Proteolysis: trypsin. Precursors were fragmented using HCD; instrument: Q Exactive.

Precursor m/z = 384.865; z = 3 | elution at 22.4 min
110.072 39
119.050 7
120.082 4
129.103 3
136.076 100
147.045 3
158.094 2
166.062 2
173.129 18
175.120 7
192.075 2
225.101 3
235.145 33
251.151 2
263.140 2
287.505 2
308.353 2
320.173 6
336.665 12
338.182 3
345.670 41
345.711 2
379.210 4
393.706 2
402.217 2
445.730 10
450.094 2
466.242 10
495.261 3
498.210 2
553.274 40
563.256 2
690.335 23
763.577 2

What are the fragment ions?
  136.08 Imm-Y
  345.67 y6++
  553.27 y5
  110.07 Imm-H
  235.15 a2
  690.34 y6
  336.67 y6-H2O++
  445.73 y8++
  466.24 y4
  175.12 y1
  320.17 internal SIH-H2O
  379.21 y3
  120.08 Imm-F
  338.18 internal SIH
  225.10 internal HS
  495.26 y9++
  251.15 internal IH
  402.22 y7++
  158.09 y1-NH3
  263.14 b2

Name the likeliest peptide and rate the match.
YVSIHSSGFR
Confidence: very strong, 99%

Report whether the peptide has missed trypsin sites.
No.